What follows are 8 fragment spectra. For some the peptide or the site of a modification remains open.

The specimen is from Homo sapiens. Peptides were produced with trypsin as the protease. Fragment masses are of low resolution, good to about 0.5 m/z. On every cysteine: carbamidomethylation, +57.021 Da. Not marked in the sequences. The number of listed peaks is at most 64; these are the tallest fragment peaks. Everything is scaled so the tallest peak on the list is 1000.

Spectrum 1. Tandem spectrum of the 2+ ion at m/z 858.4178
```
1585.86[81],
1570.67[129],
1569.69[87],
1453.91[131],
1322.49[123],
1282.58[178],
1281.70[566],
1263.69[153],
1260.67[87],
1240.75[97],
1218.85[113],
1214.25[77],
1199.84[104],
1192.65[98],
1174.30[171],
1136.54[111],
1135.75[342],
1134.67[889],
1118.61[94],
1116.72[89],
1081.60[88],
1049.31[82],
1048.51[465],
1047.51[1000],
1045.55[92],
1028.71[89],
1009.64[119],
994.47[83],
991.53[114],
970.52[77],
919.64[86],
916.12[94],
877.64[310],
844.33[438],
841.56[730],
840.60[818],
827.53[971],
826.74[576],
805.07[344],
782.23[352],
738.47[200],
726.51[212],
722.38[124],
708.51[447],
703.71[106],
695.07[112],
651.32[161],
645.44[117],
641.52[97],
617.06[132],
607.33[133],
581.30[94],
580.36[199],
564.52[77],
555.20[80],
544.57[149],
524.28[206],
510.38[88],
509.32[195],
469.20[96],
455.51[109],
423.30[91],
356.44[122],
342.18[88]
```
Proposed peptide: FGSE[Methyl]FSPELQASFQK
Assignment confidence: 0.85
Could also be: none of these (confidence 0.15)
Modifications: methylation on E4
Matched intensity: 38%
Protein's organism: Bos taurus
Annotation: {"1047.51": "y_9", "1134.67": "y_10", "1281.70": "y_11", "1048.51": "y_9 isotope", "708.51": "y_6", "1135.75": "y_10 isotope", "524.28": "y_9++", "580.36": "y_5", "509.32": "y_4", "1282.58": "y_11 isotope", "651.32": "b_6-H2O", "1263.69": "y_11-H2O", "641.52": "y_11++", "581.30": "y_5 isotope", "1118.61": "b_10-H2O", "510.38": "y_4 isotope", "1569.69": "b_14", "564.52": "b_5-H2O"}

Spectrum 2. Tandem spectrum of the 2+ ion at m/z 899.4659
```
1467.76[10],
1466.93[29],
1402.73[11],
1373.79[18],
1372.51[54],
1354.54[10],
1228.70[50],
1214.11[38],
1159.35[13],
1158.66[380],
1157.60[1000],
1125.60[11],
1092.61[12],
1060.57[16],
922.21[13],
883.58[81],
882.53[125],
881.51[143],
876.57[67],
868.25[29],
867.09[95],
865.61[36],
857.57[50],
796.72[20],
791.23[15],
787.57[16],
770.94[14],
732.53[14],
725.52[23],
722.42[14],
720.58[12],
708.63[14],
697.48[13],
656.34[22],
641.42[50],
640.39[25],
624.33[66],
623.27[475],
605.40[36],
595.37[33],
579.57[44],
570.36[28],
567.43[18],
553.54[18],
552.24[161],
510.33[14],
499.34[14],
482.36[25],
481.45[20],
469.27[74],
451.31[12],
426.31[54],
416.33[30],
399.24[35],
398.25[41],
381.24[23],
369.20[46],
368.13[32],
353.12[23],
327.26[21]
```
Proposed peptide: [Acetyl]-AAAAAATAPPSPGPAQPGPR
Assignment confidence: 0.80
Could also be: none of these (confidence 0.20)
Annotation: {"1157.60": "y_12", "623.27": "b_8-H2O", "1158.66": "y_12 isotope", "552.24": "b_7-H2O", "469.27": "b_6", "876.57": "y_9", "426.31": "y_4", "641.42": "b_8", "1228.70": "y_13", "579.57": "y_12++", "398.25": "b_5", "570.36": "b_7", "482.36": "y_10++", "381.24": "b_5-NH3", "327.26": "b_4", "722.42": "y_7", "451.31": "b_6-H2O"}

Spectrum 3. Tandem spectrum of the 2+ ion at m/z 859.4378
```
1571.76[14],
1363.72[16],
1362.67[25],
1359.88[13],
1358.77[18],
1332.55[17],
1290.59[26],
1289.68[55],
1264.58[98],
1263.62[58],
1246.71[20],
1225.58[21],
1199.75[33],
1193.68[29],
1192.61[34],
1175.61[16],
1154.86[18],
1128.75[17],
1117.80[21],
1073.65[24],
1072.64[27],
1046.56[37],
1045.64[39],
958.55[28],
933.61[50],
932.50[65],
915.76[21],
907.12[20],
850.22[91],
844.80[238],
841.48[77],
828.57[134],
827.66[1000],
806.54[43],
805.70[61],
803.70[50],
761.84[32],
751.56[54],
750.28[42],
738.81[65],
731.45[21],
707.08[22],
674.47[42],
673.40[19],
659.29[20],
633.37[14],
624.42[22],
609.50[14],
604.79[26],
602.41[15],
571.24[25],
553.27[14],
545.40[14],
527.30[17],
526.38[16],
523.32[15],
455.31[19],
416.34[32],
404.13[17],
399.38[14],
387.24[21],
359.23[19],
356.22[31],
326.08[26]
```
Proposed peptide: [Delta:H(2)C(2)]-SELVAM[Oxidation]LEEEELRK
Assignment confidence: 0.85
Could also be: none of these (confidence 0.15)
Modifications: an acetaldehyde adduct on the N-terminus and oxidation on M6
Matched intensity: 17%
Protein's organism: Homo sapiens
Annotation: {"850.22": "precursor-H2O++", "932.50": "y_7", "1263.62": "y_10", "674.47": "y_5", "1045.64": "y_8", "1192.61": "y_9", "416.34": "y_3", "356.22": "b_3", "1193.68": "y_9 isotope", "1362.67": "y_11", "1246.71": "y_10-NH3", "455.31": "b_4", "673.40": "b_6", "1363.72": "y_11 isotope", "545.40": "y_4", "1571.76": "b_13"}

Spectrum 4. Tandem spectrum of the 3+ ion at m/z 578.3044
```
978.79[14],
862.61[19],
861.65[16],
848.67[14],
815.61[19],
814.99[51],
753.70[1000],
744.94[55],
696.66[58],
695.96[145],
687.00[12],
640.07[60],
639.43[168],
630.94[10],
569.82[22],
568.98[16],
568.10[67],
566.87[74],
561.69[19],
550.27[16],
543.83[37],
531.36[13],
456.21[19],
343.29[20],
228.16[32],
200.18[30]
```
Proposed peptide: NLDIE[Methyl]RPTYTNLNR
Assignment confidence: 0.35
Could also be: none of these (confidence 0.65)
Annotation: {"753.70": "y_12++", "639.43": "y_10++", "695.96": "y_11++", "228.16": "b_2", "200.18": "a_2"}

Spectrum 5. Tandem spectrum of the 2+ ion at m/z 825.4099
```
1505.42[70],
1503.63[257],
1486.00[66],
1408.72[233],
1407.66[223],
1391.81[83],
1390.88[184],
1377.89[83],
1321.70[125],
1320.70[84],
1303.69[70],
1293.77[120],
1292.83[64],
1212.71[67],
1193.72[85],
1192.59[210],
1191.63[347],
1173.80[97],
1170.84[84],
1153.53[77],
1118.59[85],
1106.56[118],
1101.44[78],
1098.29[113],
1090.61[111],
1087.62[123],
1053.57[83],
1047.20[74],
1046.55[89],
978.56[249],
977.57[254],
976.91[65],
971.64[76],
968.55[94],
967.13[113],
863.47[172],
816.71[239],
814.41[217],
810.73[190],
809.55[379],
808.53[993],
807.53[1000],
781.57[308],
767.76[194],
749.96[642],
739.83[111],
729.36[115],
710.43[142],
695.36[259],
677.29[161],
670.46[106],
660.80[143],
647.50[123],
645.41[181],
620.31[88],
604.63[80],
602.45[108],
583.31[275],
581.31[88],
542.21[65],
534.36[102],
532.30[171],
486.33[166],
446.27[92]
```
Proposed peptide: NQSETLNW[Dioxidation]LSNAIK
Assignment confidence: 0.90
Modifications: dioxidation on W8
Matched intensity: 24%
Protein's organism: Homo sapiens
Annotation: {"1191.63": "y_10", "1503.63": "b_13", "977.57": "y_8", "1408.72": "y_12 isotope", "1407.66": "y_12", "1192.59": "y_10 isotope", "645.41": "y_6", "863.47": "y_7", "532.30": "y_5", "660.80": "y_11++", "1090.61": "y_9", "1118.59": "b_9", "1320.70": "y_11", "1101.44": "b_9-NH3", "1303.69": "y_11-NH3", "542.21": "b_5-H2O"}

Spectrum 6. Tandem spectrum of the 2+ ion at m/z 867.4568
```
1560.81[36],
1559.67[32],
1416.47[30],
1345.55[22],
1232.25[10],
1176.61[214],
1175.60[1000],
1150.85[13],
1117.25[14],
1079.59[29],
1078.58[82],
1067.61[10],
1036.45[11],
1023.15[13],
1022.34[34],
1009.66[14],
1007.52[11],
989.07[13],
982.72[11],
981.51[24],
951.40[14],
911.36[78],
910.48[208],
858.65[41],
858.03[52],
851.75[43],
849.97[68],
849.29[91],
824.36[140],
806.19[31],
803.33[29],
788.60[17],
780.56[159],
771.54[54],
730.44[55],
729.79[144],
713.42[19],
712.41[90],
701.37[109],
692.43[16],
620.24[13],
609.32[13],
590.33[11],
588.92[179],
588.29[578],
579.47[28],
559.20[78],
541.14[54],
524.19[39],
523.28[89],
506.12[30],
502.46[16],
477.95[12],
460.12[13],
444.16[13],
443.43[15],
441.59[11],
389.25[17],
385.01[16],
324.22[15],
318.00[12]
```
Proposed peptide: SSTGPEPPAPTPLLAE[Methyl]R
Assignment confidence: 0.90
Modifications: methylation on E16
Matched intensity: 76%
Protein's organism: Homo sapiens
Annotation: {"1175.60": "y_11", "588.29": "y_11++", "1176.61": "y_11 isotope", "910.48": "y_8", "780.56": "y_15++", "729.79": "y_14++", "824.36": "b_9", "701.37": "y_13++", "712.41": "y_6", "1078.58": "y_10", "559.20": "b_6", "911.36": "y_8 isotope", "541.14": "b_6-H2O", "771.54": "y_15-H2O++", "858.65": "precursor-H2O++", "1560.81": "b_16 isotope", "1022.34": "b_11", "1559.67": "b_16", "806.19": "b_9-H2O", "1079.59": "y_10 isotope", "579.47": "y_11-H2O++", "981.51": "y_9", "1345.55": "b_14", "713.42": "y_6 isotope", "1023.15": "b_11 isotope"}

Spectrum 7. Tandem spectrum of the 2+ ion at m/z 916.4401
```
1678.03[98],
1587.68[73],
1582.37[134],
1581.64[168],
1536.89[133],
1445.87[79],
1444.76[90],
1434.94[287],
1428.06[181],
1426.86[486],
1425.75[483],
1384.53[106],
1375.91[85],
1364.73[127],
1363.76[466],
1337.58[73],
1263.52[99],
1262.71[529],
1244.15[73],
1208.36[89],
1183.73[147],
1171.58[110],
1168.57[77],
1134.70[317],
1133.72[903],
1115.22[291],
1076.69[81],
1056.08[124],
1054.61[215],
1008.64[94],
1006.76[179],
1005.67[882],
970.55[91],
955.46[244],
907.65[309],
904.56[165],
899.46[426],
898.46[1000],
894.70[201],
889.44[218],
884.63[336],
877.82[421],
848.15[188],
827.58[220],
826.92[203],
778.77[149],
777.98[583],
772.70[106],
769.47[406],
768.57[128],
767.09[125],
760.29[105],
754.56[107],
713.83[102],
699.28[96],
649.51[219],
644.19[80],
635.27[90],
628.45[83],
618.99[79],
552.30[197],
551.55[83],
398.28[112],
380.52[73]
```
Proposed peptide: [Delta:H(2)C(2)]-HSFATEGAGAVENFAAAR
Assignment confidence: 0.80
Could also be: none of these (confidence 0.20)
Annotation: {"1133.72": "y_12", "1005.67": "y_10", "1262.71": "y_13", "1426.86": "b_14-H2O", "1363.76": "y_14", "877.82": "y_8", "884.63": "b_9", "1134.70": "y_12 isotope", "907.65": "precursor-H2O++", "1434.94": "y_15", "955.46": "b_10", "827.58": "b_8", "649.51": "y_6", "1054.61": "b_11", "552.30": "b_5-H2O", "1006.76": "y_10 isotope", "1183.73": "b_12", "1364.73": "y_14 isotope", "398.28": "b_3", "1263.52": "y_13 isotope", "699.28": "b_6", "1444.76": "b_14", "1076.69": "y_11", "1445.87": "b_14 isotope", "380.52": "b_3-H2O"}

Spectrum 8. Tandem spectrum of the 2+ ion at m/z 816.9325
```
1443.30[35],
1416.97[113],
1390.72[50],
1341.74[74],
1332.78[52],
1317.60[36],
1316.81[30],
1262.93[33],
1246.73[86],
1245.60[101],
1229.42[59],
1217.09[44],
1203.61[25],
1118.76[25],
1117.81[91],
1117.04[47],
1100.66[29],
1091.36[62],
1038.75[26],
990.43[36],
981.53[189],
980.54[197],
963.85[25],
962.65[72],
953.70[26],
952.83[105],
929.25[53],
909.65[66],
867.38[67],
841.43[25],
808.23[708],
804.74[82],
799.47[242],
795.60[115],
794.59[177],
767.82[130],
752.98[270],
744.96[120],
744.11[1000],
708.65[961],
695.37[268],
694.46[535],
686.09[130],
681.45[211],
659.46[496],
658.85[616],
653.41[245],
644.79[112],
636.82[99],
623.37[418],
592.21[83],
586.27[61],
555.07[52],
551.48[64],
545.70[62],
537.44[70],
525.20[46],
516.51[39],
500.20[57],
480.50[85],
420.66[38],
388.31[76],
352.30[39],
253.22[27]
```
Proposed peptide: unassigned